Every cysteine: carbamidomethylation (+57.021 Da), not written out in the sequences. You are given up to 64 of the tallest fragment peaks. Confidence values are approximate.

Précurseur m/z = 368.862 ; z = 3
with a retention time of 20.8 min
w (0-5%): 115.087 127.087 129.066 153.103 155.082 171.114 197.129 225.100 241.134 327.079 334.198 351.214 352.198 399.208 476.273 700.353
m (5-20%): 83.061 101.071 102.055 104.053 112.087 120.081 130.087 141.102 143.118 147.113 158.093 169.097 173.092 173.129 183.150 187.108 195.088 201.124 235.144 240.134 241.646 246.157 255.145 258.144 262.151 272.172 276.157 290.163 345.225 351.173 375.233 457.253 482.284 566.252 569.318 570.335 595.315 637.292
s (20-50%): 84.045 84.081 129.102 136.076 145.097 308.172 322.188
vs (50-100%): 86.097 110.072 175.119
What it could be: {"HGIPMSHVAR": "99%"}
Modified residues: none
Formula: C47H77N17O12S
Calculated mass: 1103.5658 Da
Bond coverage: 8 of 9
Protein: Low molecular weight phosphotyrosine protein phosphatase (ACP1, P24666)
Stretches of unproven order: H1-G2
Peak annotations: {"Imm-L/I": 86.097, "Imm-M": 104.053, "Imm-H": 110.072, "Imm-R-NH3": 112.087, "int(GI-CO)": 143.118, "y1-NH3": 158.093, "int(GI)": 171.114, "y1": 175.119, "b2": 195.088, "int(SH)": 225.100, "y4 2+": 241.646, "y2": 246.157, "y5-H2O 2+": 276.157, "b3-H2O": 290.163, "b3": 308.172, "y3": 345.225, "y7 2+": 399.208, "y4": 482.284, "y5": 569.318, "y6": 700.353}

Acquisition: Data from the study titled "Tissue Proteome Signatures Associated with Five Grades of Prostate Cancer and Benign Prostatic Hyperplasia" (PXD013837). Source organism: Homo sapiens. The enzyme used for digestion was trypsin. Spectra from Q Exactive, fragmentation method HCD.